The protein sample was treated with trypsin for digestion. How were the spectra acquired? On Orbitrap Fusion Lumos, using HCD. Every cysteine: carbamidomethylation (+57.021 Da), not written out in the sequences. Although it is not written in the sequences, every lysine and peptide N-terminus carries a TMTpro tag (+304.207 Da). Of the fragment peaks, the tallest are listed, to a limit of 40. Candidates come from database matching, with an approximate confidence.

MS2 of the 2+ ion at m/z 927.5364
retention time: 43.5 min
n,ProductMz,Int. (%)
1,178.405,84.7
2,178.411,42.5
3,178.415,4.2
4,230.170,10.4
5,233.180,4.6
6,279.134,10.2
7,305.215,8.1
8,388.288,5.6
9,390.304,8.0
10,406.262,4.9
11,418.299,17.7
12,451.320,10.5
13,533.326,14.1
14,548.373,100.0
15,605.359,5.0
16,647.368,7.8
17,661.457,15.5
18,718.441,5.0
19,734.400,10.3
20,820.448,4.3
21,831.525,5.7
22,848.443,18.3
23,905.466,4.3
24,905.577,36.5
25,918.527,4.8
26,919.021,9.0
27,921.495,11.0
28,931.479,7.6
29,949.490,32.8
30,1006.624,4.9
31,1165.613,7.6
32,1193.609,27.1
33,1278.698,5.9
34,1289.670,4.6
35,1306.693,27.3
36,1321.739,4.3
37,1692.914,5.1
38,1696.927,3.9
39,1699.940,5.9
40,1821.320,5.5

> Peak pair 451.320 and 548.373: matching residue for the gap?
Subtraction gives 97.053, which matches the residue mass of proline (P) (97.053).

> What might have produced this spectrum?
IDNSNTPFLPK
Posterior probability: 99%

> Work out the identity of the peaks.
cleaved tag = 305.215, a1 = 390.304, b1 = 418.299, y1 = 451.320, b2 = 533.326, y2 = 548.373, b3 = 647.368, y3 = 661.457, b4 = 734.400, a5 = 820.448, b5 = 848.443, y5 = 905.577, prec-H2O++ = 918.527, prec-NH3++ = 919.021, a6 = 921.495, b6-H2O = 931.479, b6 = 949.490, y6 = 1006.624, a8 = 1165.613, b8 = 1193.609, a9 = 1278.698, b9-NH3 = 1289.670, b9 = 1306.693, y9 = 1321.739

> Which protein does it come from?
Exosome complex component 10 (EXOSC10, Q01780), residues 191 to 201.

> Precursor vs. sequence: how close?
Referenced to the computed m/z of 927.5345, the error is +2.1 ppm.

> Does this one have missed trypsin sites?
No site was missed.

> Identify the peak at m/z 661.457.
Ion: y3. m/z: 661.457. Corresponds to the last 3 residues (LPK), charge 1+.